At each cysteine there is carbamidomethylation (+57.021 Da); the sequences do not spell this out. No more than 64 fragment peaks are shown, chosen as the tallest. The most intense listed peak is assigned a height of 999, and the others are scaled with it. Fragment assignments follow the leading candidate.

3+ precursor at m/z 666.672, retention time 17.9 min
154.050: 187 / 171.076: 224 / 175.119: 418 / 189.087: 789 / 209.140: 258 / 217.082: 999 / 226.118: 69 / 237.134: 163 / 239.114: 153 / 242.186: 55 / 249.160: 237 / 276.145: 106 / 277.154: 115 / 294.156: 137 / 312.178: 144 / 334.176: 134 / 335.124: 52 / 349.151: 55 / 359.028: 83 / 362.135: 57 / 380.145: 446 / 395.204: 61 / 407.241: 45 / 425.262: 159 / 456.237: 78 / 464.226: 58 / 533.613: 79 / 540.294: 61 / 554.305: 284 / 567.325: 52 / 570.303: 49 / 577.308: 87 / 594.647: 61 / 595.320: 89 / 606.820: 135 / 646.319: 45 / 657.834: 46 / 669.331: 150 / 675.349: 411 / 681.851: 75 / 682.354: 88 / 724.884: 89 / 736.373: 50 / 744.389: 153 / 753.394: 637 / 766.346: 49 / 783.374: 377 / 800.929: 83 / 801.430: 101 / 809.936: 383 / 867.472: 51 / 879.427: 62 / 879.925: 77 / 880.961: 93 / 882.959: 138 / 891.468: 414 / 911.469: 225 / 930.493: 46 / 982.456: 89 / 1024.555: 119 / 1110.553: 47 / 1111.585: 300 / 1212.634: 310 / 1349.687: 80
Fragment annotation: 175.119 y1+ +R, 312.178 y2+ +H, 425.262 y3+ +I, 554.305 y4+ +E, 669.331 y5+ +D, 783.374 y6+ +N, 911.469 y7+ +K, 456.237 y7++, 1024.555 y8+ +L, 1111.585 y9+ +S, 1212.634 y10+ +T, 606.820 y10++, 1349.687 y11+ +H, 675.349 y11++, 724.884 y12++ +V, 753.394 y13++ +G, 809.936 y14++ +L, 540.294 y14+++, 891.468 y15++ +Y, 594.647 y15+++, 217.082 b2+ +SE, 380.145 b3+ +Y, 766.346 y6-NH3+, 744.389 y13-H2O++, 800.929 y14-H2O++, 801.430 y14-NH3++, 882.959 y15-NH3++, 362.135 b3-H2O+, 189.087 a2+, 209.140 int VH-CO, 237.134 int VH, 239.114 int HT, 242.186 int LK, 249.160 int YL-CO, 277.154 int YL, 294.156 int GVH, 334.176 int YLG, 395.204 int GVHT, 407.241 int LGVH
Call: SEYLGVHTSLKNDEIHR, 0.99
Formula: C86H136N26O29
Calculated mass: 1996.9967 Da
Matched intensity: 82%
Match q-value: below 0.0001
Species: Aliivibrio salmonicida

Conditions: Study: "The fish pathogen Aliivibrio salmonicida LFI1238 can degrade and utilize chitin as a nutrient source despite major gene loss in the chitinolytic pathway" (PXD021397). Material from Aliivibrio salmonicida LFI1238 was analysed. Recorded for this sample: strain: LFI1238; medium: minimal medium with 1% beta-chitin as sole carbon source; time: mid-exponential phase. The digest was prepared with trypsin. Setup: Q Exactive, HCD.